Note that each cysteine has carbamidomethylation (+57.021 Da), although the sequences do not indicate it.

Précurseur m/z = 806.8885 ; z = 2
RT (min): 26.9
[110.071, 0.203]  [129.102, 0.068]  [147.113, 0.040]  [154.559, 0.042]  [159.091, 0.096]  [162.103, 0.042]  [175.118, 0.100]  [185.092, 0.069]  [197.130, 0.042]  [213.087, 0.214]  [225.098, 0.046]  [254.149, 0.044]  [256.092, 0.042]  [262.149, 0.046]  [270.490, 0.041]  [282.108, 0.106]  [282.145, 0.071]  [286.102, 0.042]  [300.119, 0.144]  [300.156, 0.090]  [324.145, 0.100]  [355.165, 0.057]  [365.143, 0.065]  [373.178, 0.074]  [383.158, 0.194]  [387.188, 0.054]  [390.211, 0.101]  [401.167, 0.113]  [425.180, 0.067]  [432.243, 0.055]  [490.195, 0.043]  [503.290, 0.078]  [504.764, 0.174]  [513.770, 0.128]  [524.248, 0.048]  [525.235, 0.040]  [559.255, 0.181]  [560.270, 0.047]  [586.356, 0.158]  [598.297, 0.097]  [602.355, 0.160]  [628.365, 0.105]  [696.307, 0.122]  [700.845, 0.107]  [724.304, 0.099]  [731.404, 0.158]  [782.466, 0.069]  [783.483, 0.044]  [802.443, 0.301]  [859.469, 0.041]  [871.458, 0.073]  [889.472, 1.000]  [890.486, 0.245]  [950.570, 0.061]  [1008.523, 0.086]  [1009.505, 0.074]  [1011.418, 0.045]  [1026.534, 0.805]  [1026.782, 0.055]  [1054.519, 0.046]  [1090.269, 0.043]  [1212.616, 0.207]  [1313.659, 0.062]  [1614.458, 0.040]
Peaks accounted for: 110.071 -> immonium H; 159.091 -> immonium W; 175.118 -> y1; 185.092 -> a2; 213.087 -> b2; 225.098 -> internal-HS; 262.149 -> y2; 282.108 -> b3-H2O; 282.145 -> internal-AEV-H2O; 300.119 -> b3; 300.156 -> internal-AEV; 324.145 -> internal-WH; 373.178 -> y3-NH3; 383.158 -> b4-H2O; 387.188 -> internal-SAEV; 390.211 -> y3; 401.167 -> b4; 425.180 -> internal-HSAE; 490.195 -> internal-DSTW; 503.290 -> y4; 504.764 -> y9-H2O++; 513.770 -> y9++; 598.297 -> y10-NH3++; 602.355 -> y5; 696.307 -> a6; 700.845 -> y12++; 724.304 -> b6; 731.404 -> y6; 802.443 -> y7; 871.458 -> y8-H2O; 889.472 -> y8; 1008.523 -> y9-H2O; 1009.505 -> y9-NH3; 1011.418 -> b9; 1026.534 -> y9; 1212.616 -> y10; 1313.659 -> y11
Sequence: PDSTWHSAEVIQSR
Match confidence: 99%
Mods: none
Molecular formula: C69H105N21O24
Precursor mass error: -1.0 ppm
Matched intensity: 76%
Cleavages seen: 12 of 13
Precursor neutral mass: 1611.762 Da

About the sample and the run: Recorded for this sample: run type: standard. Fragment ions were generated by HCD. These are synthetic peptides, not a digest.